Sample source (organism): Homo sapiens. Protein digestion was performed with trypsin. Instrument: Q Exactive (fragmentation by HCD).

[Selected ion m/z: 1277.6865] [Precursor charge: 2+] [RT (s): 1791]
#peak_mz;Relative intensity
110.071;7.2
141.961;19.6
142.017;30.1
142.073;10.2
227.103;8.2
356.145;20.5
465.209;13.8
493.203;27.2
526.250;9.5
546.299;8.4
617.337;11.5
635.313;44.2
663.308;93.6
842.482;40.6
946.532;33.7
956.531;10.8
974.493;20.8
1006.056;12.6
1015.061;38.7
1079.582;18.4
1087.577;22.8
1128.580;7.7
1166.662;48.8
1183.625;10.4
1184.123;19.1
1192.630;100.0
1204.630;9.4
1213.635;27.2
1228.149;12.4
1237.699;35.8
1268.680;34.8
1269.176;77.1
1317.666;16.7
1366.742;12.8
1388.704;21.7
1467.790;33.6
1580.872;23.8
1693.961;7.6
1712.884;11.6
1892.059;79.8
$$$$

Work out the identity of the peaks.
546.299 → y4
617.337 → y5
842.482 → y7
956.531 → y8
1166.662 → y10
1237.699 → y11
1366.742 → y12
1467.790 → y13
1580.872 → y14
1693.961 → y15
1892.059 → y17
946.532 → y17²⁺
1015.061 → y18²⁺
1079.582 → y19²⁺
1192.630 → y21²⁺
1228.149 → y22²⁺
526.250 → b5
663.308 → b6
974.493 → b9
1087.577 → b10
1317.666 → b12
1388.704 → b13
1712.884 → b16
1204.630 → b22²⁺
1006.056 → y18-H2O²⁺
1183.625 → y21-H2O²⁺
1184.123 → y21-NH3²⁺
635.313 → a6
1268.680 → p-H2O²⁺
1269.176 → p-NH3²⁺
227.103 → internal PE
356.145 → internal PEE
465.209 → internal EHPT
493.203 → internal PEEH
110.071 → imm(H)

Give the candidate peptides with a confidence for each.
VAPEEHPTLLTEAPLNPKANREK [0.99]

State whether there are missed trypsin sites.
The missed-cleavage count is 2, with no cut after K18 and R21.

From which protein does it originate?
Actin, alpha skeletal muscle (ACTA1, P68133), residues 98 to 120 (not unique: other genes encoding it, 3).